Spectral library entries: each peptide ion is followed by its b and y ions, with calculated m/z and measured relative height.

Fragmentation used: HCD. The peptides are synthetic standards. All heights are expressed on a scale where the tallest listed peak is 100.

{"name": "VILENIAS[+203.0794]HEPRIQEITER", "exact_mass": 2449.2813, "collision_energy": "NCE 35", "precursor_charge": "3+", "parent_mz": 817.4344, "peak_list": {"175.119": [62, "y1"],"213.160": [100, "b2"],"326.244": [10, "b3"],"455.286": [9, "b4"],"518.293": [19, "y4"],"569.329": [8, "b5"],"571.320": [82, "y9^2+"],"704.371": [37, "y11^2+"],"775.394": [8, "y6"],"849.426": [8, "y12^2+"],"884.945": [42, "y13^2+"],"998.508": [27, "y15^2+"],"1023.547": [11, "b16^2+"],"1063.030": [39, "y16^2+"],"1119.572": [52, "y17^2+"],"1141.632": [47, "y9"]}}

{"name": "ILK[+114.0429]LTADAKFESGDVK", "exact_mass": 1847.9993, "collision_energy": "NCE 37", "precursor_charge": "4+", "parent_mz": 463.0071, "peak_list": {"147.113": [65, "y1"],"227.175": [18, "b2"],"235.160": [3, "b3^2+"],"246.181": [100, "y2"],"361.208": [3, "y3"],"418.230": [10, "y4"],"455.237": [9, "y8^2+"],"469.313": [29, "b3"],"490.756": [9, "y9^2+"],"505.262": [33, "y5"],"548.269": [13, "y10^2+"],"583.788": [14, "y11^2+"],"634.304": [45, "y6"],"690.854": [7, "y13^2+"],"781.373": [84, "y7"],"909.468": [16, "y8"],"980.505": [13, "y9"],"1095.532": [6, "y10"],"1166.569": [4, "y11"]}}

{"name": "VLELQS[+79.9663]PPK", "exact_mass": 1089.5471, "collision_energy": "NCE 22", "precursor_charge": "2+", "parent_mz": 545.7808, "peak_list": {"147.113": [7, "y1"],"213.160": [66, "b2"],"341.218": [21, "y3"],"342.202": [28, "b3"],"439.705": [9, "y7^2+"],"455.286": [7, "b4"],"496.247": [37, "y8^2+"],"508.217": [20, "y4"],"636.275": [14, "y5"],"749.359": [31, "y6"],"878.402": [100, "y7"],"991.486": [12, "y8"]}}

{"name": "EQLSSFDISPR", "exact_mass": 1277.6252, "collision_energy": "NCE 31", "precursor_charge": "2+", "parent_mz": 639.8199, "peak_list": {"175.119": [5, "y1"],"258.108": [40, "b2"],"272.172": [14, "y2"],"359.204": [34, "y3"],"371.193": [5, "b3"],"472.288": [36, "y4"],"587.315": [29, "y5"],"734.383": [32, "y6"],"821.415": [56, "y7"],"908.447": [100, "y8"],"1021.531": [69, "y9"]}}

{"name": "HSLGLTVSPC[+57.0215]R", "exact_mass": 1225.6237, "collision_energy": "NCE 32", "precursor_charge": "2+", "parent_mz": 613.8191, "peak_list": {"175.119": [29, "y1"],"225.098": [99, "b2"],"338.182": [9, "b3"],"395.204": [10, "b4"],"508.288": [11, "b5"],"519.234": [19, "y4"],"618.303": [15, "y5"],"719.350": [49, "y6"],"832.435": [12, "y7"],"889.456": [75, "y8"],"1002.540": [100, "y9"],"1089.572": [85, "y10"]}}

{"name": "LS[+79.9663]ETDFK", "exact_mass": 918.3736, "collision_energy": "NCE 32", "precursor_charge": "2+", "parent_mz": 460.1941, "peak_list": {"147.113": [26, "y1"],"281.090": [3, "b2"],"294.181": [100, "y2"],"409.208": [15, "y3"],"510.256": [25, "y4"],"639.298": [9, "y5"],"806.297": [6, "y6"]}}

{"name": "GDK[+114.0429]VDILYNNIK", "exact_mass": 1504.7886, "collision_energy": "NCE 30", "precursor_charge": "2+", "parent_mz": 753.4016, "peak_list": {"147.113": [10, "y1"],"260.197": [5, "y2"],"374.240": [8, "y3"],"415.194": [48, "b3"],"488.283": [22, "y4"],"514.262": [26, "b4"],"629.289": [10, "b5"],"651.346": [38, "y5"],"667.377": [17, "y10^2+"],"724.891": [5, "y11^2+"],"742.373": [10, "b6"],"764.430": [46, "y6"],"855.457": [9, "b7"],"877.514": [22, "y7"],"992.541": [100, "y8"],"1018.520": [3, "b8"],"1091.609": [50, "y9"],"1132.563": [2, "b9"],"1246.606": [3, "b10"]}}

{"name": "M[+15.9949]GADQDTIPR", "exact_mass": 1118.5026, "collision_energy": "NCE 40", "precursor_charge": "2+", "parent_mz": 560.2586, "peak_list": {"175.119": [27, "y1"],"205.064": [51, "b2"],"272.172": [100, "y2"],"276.101": [21, "b3"],"385.256": [18, "y3"],"391.128": [7, "b4"],"486.303": [92, "y4"],"601.330": [41, "y5"],"729.389": [49, "y6"],"844.416": [46, "y7"],"915.453": [15, "y8"],"972.474": [22, "y9"]}}

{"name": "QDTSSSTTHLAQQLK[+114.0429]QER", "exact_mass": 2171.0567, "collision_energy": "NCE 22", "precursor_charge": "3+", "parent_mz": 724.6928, "peak_list": {"175.119": [6, "y1"],"244.093": [28, "b2"],"304.162": [6, "y2"],"337.683": [2, "y4^2+"],"345.140": [10, "b3"],"394.225": [4, "y5^2+"],"432.220": [12, "y3"],"458.254": [4, "y6^2+"],"473.199": [2, "b9^2+"],"522.283": [7, "y7^2+"],"529.741": [5, "b10^2+"],"557.802": [4, "y8^2+"],"565.260": [5, "b11^2+"],"614.344": [6, "y9^2+"],"629.289": [4, "b12^2+"],"674.358": [31, "y4"],"682.873": [11, "y10^2+"],"693.318": [12, "b13^2+"],"733.397": [12, "y11^2+"],"749.860": [5, "b14^2+"],"783.921": [19, "y12^2+"],"787.442": [18, "y5"],"827.437": [43, "y13^2+"],"870.953": [51, "y14^2+"],"914.469": [59, "y15^2+"],"915.501": [19, "y6"],"964.993": [100, "y16^2+"],"999.480": [3, "b17^2+"],"1022.506": [29, "y17^2+"],"1043.559": [13, "y7"],"1114.596": [13, "y8"],"1129.512": [2, "b11"],"1227.680": [4, "y9"]}}

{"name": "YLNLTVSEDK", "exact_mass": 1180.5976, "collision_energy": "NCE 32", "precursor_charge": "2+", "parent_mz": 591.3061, "peak_list": {"147.113": [7, "y1"],"262.140": [25, "y2"],"277.155": [54, "b2"],"391.198": [44, "b3"],"478.214": [56, "y4"],"504.282": [4, "b4"],"577.283": [32, "y5"],"678.330": [65, "y6"],"791.415": [30, "y7"],"905.457": [100, "y8"],"1018.542": [14, "y9"]}}

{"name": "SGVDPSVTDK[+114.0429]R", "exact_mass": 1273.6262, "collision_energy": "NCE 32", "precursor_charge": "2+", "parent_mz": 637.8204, "peak_list": {"145.061": [6, "b2"],"175.119": [4, "y1"],"244.129": [14, "b3"],"359.156": [21, "b4"],"417.257": [27, "y2"],"456.209": [2, "b5"],"458.746": [41, "y7^2+"],"516.259": [6, "y8^2+"],"532.284": [5, "y3"],"543.241": [1, "b6"],"633.331": [32, "y4"],"642.309": [2, "b7"],"732.400": [16, "y5"],"819.432": [24, "y6"],"916.485": [100, "y7"],"1031.512": [23, "y8"]}}

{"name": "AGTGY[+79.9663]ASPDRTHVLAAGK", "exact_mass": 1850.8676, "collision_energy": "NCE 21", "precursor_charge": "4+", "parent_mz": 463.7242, "peak_list": {"129.066": [14, "b2"],"147.113": [2, "y1"],"204.134": [1, "y2"],"230.114": [9, "b3"],"230.150": [1, "y5^2+"],"275.171": [1, "y3"],"279.684": [6, "y6^2+"],"346.208": [13, "y4"],"388.888": [8, "y11^3+"],"417.898": [2, "y12^3+"],"441.577": [2, "y13^3+"],"465.201": [5, "b13^3+"],"476.788": [2, "y9^2+"],"522.587": [11, "y14^3+"],"541.594": [84, "y15^3+"],"558.361": [5, "y6"],"569.261": [16, "b17^3+"],"575.277": [100, "y16^3+"],"582.828": [23, "y11^2+"],"594.284": [83, "y17^3+"],"601.202": [3, "b6"],"626.344": [6, "y12^2+"],"647.764": [8, "b12^2+"],"661.862": [6, "y13^2+"],"783.377": [5, "y14^2+"],"811.888": [7, "y15^2+"]}}